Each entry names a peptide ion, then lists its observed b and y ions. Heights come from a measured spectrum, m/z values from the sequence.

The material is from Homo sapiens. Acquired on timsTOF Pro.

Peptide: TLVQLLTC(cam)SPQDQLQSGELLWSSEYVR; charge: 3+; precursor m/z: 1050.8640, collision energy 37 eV
274.1874 (349) (y2), 314.2074 (423) (b3), 437.2507 (455) (y3), 442.2660 (476) (b4), 555.3501 (905) (b5), 566.2933 (704) (y4), 576.8060 (540) (y9++), 653.3253 (201) (y5)
668.4341 (434) (b6), 669.8381 (741) (y11++), 713.3541 (566) (y12++), 740.3574 (397) (y6), 769.4818 (582) (b7), 777.3834 (323) (y13++), 926.4366 (1000) (y7), 929.5125 (365) (b8)
1016.5445 (460) (b9), 1019.4974 (249) (y17++), 1039.5208 (328) (y8), 1068.0238 (513) (y18++), 1111.5398 (228) (y19++), 1152.6047 (317) (y9), 1241.6559 (275) (b11), 1242.0790 (286) (y21++)

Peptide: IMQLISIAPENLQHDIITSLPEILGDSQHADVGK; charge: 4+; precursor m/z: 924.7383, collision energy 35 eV
303.2027 (397) (y3), 373.1904 (995) (b3), 418.2296 (321) (y4), 486.2745 (777) (b4), 489.2668 (598) (y5), 599.3585 (1000) (b5), 620.3200 (598) (y12++), 626.3256 (386) (y6)
686.3906 (266) (b6), 733.3677 (304) (y14++), 754.3842 (495) (y7), 789.9097 (348) (y15++), 799.4746 (299) (b7), 841.4163 (299) (y8), 870.5117 (565) (b8), 908.9849 (348) (b16++)
956.4432 (375) (y9), 965.5270 (429) (b17++), 1013.4647 (489) (y10), 1368.6754 (457) (y13), 1465.7281 (304) (y14)

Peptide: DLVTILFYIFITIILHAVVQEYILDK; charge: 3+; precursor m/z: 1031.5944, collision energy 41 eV
328.1867 (733) (b3), 429.2344 (681) (b4), 542.3184 (629) (b5), 655.4025 (715) (b6), 802.4709 (517) (b7), 827.4824 (604) (y14++), 934.5482 (1000) (y16++), 1219.6903 (328) (y20++)

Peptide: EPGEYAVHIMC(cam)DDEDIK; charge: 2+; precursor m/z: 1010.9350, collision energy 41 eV
284.1241 (497) (b3), 413.1667 (503) (b4), 504.2664 (442) (y4), 576.2300 (578) (b5), 619.2933 (442) (y5), 647.2672 (558) (b6), 734.3203 (1000) (y6), 746.3356 (476) (b7)
883.3945 (292) (b8), 894.3510 (401) (y7), 996.4785 (483) (b9), 1025.3915 (211) (y8), 1138.4755 (490) (y9)

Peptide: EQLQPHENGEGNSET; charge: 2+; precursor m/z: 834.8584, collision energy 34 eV
258.1085 (1000) (b2), 371.1925 (247) (b3), 693.2686 (706) (y7), 807.3115 (917) (y8), 862.4053 (388) (b7), 1162.5123 (506) (b10), 1170.4658 (718) (y11), 1298.5244 (118) (y12)

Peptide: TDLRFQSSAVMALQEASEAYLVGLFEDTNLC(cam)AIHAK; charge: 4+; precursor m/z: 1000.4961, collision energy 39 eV
468.2327 (709) (b8++), 618.8057 (1000) (b11++), 633.3355 (709) (b5), 654.3243 (187) (b12++), 699.3607 (545) (y6), 710.8663 (604) (b13++), 761.3940 (67) (b6), 774.8956 (694) (b14++)
812.4447 (560) (y7), 839.4169 (896) (b15++), 844.4272 (791) (y15++), 848.4261 (164) (b7), 900.9693 (522) (y16++), 935.4581 (589) (b8), 1006.4952 (418) (b9), 1018.0195 (649) (y18++)
1082.5408 (403) (y19++), 1105.5636 (299) (b10), 1126.0568 (716) (y20++), 1161.5753 (507) (y21++), 1226.0967 (448) (y22++), 1236.6041 (731) (b11), 1307.6412 (104) (b12), 1346.6680 (694) (y24++)

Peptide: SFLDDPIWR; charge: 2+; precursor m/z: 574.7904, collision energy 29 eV
235.1077 (266) (b2), 348.1918 (330) (b3), 361.1983 (251) (y2), 463.2187 (425) (b4), 474.2823 (266) (y3), 571.3351 (884) (y4), 578.2457 (110) (b5), 686.3621 (379) (y5)
788.3825 (315) (b7), 801.3890 (1000) (y6), 914.4730 (343) (y7)

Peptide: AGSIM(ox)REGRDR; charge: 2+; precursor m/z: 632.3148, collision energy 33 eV
329.1819 (958) (b4), 446.2470 (641) (y3), 632.3110 (549) (y5), 818.3825 (479) (b8), 935.4476 (1000) (y7), 1048.5316 (690) (y8), 1135.5637 (366) (y9)

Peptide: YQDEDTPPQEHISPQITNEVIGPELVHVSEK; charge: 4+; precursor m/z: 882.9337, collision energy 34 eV
349.6952 (302) (y6++), 363.1874 (672) (y3), 407.1561 (697) (b3), 519.2849 (1000) (y9++), 536.1987 (395) (b4), 547.7957 (941) (y10++), 599.3148 (311) (y5), 604.3377 (840) (y11++)
653.8719 (630) (y12++), 752.2733 (445) (b6), 849.3261 (546) (b7), 939.9288 (866) (b16++), 990.4527 (782) (b17++), 1038.5522 (723) (y19++), 1094.5841 (697) (y10), 1111.9955 (445) (b19++)
1306.7366 (639) (y12)